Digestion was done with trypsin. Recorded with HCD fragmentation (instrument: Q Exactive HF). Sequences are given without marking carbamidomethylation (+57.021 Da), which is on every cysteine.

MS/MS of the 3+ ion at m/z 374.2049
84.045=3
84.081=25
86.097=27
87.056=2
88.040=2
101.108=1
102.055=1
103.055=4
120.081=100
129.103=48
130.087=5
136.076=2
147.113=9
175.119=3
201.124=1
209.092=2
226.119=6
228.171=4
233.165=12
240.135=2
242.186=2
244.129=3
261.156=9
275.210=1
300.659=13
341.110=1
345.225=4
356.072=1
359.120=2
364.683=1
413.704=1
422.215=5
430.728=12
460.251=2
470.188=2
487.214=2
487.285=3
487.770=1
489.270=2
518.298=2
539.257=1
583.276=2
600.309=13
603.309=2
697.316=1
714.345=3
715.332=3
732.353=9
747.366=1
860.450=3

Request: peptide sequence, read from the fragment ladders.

At charge 3+, a precursor m/z of 374.2049 gives a neutral mass of 1119.593 Da.

Stepping through the y ions from the C-terminus, beginning from water plus a proton (19.018):
y1 147.113: +128.095 = K
y 489.270: +342.157 = a gap, not read here
y 603.309: +114.039 = N
y 732.353: +129.044 = E
From the last y ion up to MH+: 388.25 = a gap, not read here

b ladder, starting at 1.007 for a proton, read from the N-terminus:
b2 261.156: +260.149 = possibly F + L/I
b4 518.298: +257.142 = possibly E + K, or R + T
b6 747.366: +229.068 = possibly D + N
b7 860.450: +113.084 = L/I
The whole peptide (MH+ - H2O) lies 242.14 above the last b ion, matching possibly E + L/I, or K + N

From b 261.156, y 732.353 and the neutral mass: 128.10 = K
From b 747.366, y 489.270 and the neutral mass: 115.03 = D
From b 860.450, y 147.113 and the neutral mass: 114.04 = N

Putting the steps together: <260.149>KENDLNK. This is not a full sequence. L is written for L/I.

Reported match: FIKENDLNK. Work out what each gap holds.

260.149: FI, 260.152 by calculation
Its calculated mass is 1119.592 Da, and the precursor gives 1119.593.

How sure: 99%
Fragment ions: 120.081 is imm F; 129.103 is y1-H2O; 86.097 is imm L/I; 84.081 is imm K-NH3; 430.728 is b7^2+; 233.165 is a2; 732.353 is y6; 147.113 is y1; 261.156 is b2; 130.087 is y1-NH3; 422.215 is b7-NH3^2+; 244.129 is y2-NH3; 715.332 is y6-NH3; 714.345 is y6-H2O; 860.450 is b7; 84.045 is imm E-H2O; 489.270 is y4; 603.309 is y5; 487.214 is int KEND; 242.186 is int IK; 87.056 is imm N; 88.040 is imm D; 518.298 is b4; 359.120 is int END; 747.366 is b6; 341.110 is int END-H2O; 102.055 is imm E; 101.108 is imm K